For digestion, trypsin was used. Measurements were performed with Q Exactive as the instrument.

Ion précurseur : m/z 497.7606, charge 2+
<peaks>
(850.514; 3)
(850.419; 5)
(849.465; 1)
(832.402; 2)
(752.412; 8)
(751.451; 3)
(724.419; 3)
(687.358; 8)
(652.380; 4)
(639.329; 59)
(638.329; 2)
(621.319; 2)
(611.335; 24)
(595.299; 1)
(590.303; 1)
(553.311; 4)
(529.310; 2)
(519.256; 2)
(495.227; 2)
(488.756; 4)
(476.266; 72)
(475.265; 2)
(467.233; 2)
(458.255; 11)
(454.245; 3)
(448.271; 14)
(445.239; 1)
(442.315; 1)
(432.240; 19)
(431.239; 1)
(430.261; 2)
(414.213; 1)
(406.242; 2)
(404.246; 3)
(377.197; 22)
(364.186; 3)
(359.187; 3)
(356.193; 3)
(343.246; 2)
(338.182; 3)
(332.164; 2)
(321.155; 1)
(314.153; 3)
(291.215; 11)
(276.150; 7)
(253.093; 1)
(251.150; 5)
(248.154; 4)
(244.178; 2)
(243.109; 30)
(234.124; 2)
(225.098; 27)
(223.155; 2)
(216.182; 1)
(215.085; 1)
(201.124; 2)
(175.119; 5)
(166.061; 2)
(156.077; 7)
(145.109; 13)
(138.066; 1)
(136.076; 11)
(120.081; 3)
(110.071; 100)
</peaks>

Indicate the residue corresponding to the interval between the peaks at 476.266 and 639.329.
Here the gap is 163.063, a match for tyrosine (Y) with its residue mass of 163.063.

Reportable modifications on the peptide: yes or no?
Yes, specifically an iTRAQ 4-plex tag on the N-terminus.

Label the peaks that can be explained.
* 243.11 = y2 +HS
* 356.19 = y3 +L
* 519.26 = y4 +Y
* 276.15 = b1 +[iTRAQ4plex]-M
* 377.20 = b2 +T
* 476.27 = b3 +V
* 639.33 = b4 +Y
* 752.41 = b5 +L
* 445.24 = b6²⁺ +H
* 225.10 = y2-H2O
* 338.18 = y3-H2O
* 359.19 = b2-H2O
* 458.26 = b3-H2O
* 621.32 = b4-H2O
* 248.15 = a1
* 448.27 = a3
* 611.34 = a4
* 724.42 = a5
* 488.76 = prec-H2O²⁺
* 201.12 = int TV
* 223.16 = int LH-CO
* 251.15 = int LH
* 364.19 = int TVY
* 414.21 = int YLH
* 110.07 = imm H
* 136.08 = imm Y
* 145.11 = tag ion

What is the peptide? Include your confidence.
[iTRAQ4plex]-MTVYLHS (confidence 0.99)